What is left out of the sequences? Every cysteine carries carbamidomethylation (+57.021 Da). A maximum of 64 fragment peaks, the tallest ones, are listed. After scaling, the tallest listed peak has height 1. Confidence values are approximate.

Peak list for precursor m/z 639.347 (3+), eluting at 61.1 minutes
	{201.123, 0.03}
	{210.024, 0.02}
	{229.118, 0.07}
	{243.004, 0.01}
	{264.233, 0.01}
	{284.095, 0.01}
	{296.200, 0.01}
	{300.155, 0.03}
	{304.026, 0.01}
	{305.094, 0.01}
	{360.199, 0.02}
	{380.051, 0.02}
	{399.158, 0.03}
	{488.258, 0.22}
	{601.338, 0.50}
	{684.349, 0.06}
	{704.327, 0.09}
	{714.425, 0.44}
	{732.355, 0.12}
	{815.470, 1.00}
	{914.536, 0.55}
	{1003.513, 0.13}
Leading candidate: VEAVEGFAQAVTLLQQGR (99%)
Mods: none
Share of listed intensity explained: 88%
Bond coverage: 9 of 17
Source protein: Polar amino acid ABC transporter,substrate-binding protein (CMN_02584, A0AAI8ZK58)
Location: 188-205
Species: Clavibacter nebraskensis
Neutral mass: 1915.019 Da
Order not fixed by the main ion series: V1-E2, V4-F7, A8-A10, Q16-R18
Peaks accounted for: 201.123 is a2 | 229.118 is b2 | 300.155 is b3 | 360.199 is y3 | 488.258 is y4 | 601.338 is y5 | 714.425 is y6 | 732.355 is b7 | 815.470 is y7 | 914.536 is y8

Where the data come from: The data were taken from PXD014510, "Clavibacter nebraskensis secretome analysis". The biological source of the sample is Clavibacter nebraskensis NCPPB 2581. The digestion used trypsin. Instrument for these spectra: Q Exactive.